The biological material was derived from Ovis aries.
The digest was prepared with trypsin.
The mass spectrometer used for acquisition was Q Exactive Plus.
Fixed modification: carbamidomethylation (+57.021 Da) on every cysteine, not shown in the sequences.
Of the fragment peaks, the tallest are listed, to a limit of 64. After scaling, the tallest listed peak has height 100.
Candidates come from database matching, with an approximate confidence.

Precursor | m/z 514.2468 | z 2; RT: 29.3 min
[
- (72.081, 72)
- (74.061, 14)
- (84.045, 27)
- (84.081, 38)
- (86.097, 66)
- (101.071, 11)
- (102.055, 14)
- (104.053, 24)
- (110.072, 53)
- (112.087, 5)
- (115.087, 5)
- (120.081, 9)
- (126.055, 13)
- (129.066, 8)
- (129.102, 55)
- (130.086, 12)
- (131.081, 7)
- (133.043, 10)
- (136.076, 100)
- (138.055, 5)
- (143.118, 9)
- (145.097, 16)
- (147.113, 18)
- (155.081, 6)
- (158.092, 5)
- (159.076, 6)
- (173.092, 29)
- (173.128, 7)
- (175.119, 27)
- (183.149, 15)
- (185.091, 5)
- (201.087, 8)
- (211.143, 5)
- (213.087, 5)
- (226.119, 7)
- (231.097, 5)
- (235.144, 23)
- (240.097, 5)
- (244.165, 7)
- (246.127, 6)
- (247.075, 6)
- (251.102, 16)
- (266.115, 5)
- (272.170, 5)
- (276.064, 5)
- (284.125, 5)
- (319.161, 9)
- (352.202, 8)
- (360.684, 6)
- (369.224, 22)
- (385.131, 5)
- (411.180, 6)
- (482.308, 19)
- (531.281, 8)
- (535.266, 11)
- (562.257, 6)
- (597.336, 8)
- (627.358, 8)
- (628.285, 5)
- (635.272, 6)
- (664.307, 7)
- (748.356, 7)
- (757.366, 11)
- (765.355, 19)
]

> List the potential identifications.
VYTEVCTR
How sure: secure, 98%

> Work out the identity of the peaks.
72.081 = Imm-V | 74.061 = Imm-T | 84.045 = Imm-E-H2O | 102.055 = Imm-E | 112.087 = Imm-R-NH3 | 133.043 = Imm-C(cam) | 136.076 = Imm-Y | 158.092 = y1-NH3 | 175.119 = y1 | 235.144 = a2 | 535.266 = y4 | 664.307 = y5 | 765.355 = y6
Likely co-fragmented peptide: TAVCDIPPR (2+), giving 173.092 = b2 | 272.170 = y2 | 369.224 = y3 | 482.308 = y4 | 597.336 = y5 | 757.366 = y6